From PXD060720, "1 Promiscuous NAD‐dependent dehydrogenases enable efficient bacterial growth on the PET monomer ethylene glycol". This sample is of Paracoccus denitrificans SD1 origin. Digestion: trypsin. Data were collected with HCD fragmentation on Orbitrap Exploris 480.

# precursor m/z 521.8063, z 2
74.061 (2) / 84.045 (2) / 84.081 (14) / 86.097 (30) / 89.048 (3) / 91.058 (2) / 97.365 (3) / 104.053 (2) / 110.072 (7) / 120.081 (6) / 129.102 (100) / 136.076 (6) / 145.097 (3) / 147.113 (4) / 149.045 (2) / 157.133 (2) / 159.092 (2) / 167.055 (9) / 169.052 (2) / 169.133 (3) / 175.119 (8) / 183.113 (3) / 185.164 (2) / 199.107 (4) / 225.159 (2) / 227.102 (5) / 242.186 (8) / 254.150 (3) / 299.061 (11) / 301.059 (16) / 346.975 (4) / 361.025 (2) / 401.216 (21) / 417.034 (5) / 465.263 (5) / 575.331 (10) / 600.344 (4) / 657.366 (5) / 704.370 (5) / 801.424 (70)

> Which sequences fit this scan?
LKPEWLTR (0.99)

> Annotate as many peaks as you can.
74.061 (immonium T), 84.045 (immonium E-H2O), 84.081 (immonium K-NH3), 86.097 (immonium L/I), 159.092 (immonium W), 175.119 (y1), 199.107 (int. PE-CO), 225.159 (b2-NH3), 227.102 (int. PE), 242.186 (b2), 401.216 (y6²⁺), 465.263 (y7²⁺), 575.331 (y4), 704.370 (y5), 801.424 (y6)

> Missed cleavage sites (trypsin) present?
No missed sites.

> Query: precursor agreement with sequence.
Referenced to the computed m/z of 521.8058, the error is +0.9 ppm.

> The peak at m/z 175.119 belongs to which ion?
m/z 175.119 = y1; the last residue (R), charge 1+.

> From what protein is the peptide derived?
Alcohol dehydrogenase GroES domain protein (Pden_1107, A1B121), residues 108 to 115.